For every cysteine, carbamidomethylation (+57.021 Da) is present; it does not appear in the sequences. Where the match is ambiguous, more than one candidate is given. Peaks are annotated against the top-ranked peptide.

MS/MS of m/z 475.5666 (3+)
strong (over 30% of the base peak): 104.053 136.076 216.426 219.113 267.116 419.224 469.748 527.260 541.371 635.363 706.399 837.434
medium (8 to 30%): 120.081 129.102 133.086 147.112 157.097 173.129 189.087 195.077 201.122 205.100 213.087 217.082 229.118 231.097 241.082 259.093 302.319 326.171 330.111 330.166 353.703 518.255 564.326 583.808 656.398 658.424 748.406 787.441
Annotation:
  147.112 y1
  564.326 y4
  635.363 y5
  706.399 y6
  353.703 y6 2+
  837.434 y7
  419.224 y7 2+
  469.748 y8 2+
  527.260 y9 2+
  583.808 y10 2+
  259.093 b2
  129.102 y1-H2O
  518.255 y9-H2O 2+
  241.082 b2-H2O
  231.097 a2
  189.087 internal DT-CO
  201.122 internal ID-CO
  217.082 internal DT
  229.118 internal ID
  330.166 internal IDT
  104.053 imm(M)
  120.081 imm(F)
Best candidate: EEIDTMAANFRK
Assignment confidence: 99%
Mods: none; Calculated mass: 1423.6766 Da; Backbone bonds with an ion: 8 of 11; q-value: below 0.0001

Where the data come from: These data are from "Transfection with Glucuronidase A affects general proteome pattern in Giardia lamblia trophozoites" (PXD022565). The analysed material came from Giardia duodenalis assemblage B. The study tests how stable transfection with a plasmid expressing a foreign gene (E. coli glucuronidase A, GusA, with a puromycin resistance marker) changes the whole proteome of Giardia lamblia WBC6 trophozoites. Untransfected and GusA-transfected trophozoites were compared by label-free shotgun proteomics with three biological replicates each and three repeat injections. Sample conditions: strain: WBC6; material: trophozoites; genotype: wild type (untransfected); medium: modified TYI-S-33. Protein digestion was performed with trypsin. Note that the data were acquired on Q Exactive HF with HCD fragmentation.